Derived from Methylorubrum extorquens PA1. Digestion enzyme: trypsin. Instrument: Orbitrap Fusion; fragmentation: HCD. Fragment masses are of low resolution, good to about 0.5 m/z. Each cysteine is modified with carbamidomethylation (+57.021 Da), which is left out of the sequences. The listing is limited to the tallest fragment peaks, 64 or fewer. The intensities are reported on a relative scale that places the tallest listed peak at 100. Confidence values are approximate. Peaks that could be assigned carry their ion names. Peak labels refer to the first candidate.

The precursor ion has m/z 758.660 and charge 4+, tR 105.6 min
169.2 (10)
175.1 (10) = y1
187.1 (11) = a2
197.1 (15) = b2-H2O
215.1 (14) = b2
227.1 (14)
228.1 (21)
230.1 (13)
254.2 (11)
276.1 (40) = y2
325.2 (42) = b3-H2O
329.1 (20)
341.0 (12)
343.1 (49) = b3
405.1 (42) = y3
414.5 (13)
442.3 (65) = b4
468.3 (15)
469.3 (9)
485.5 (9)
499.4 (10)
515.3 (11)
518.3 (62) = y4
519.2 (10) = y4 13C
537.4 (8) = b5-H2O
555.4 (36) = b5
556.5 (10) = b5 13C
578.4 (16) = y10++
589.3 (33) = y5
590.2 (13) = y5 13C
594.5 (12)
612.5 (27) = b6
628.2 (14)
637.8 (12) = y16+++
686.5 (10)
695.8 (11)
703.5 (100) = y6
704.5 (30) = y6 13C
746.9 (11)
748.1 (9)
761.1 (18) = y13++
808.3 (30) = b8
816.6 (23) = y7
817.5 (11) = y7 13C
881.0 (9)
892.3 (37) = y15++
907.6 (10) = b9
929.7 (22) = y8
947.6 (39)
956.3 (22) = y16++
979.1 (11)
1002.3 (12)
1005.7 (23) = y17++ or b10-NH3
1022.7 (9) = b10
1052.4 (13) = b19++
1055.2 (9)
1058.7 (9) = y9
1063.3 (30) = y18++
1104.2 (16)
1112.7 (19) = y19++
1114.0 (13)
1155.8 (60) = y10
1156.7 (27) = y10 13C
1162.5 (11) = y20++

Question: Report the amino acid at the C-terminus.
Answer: Arginine (R).

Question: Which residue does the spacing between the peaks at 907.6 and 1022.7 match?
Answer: It works out to 115.1, which fits aspartate (D) (residue mass 115.0).

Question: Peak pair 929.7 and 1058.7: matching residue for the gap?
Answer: Delta = 129.0; match: glutamate (E) (residue mass 129.0).

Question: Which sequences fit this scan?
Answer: ITQVIGPVVDVQFDDHLPEILNALETR
Certainty: 0.99

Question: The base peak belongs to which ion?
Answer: The ion y6 accounts for m/z 703.5: the last 6 residues (NALETR), charge 1+.

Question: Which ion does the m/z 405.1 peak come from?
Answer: That peak, m/z 405.1, is y3: the last 3 residues (ETR), charge 1+.

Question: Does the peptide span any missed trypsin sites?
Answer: Zero.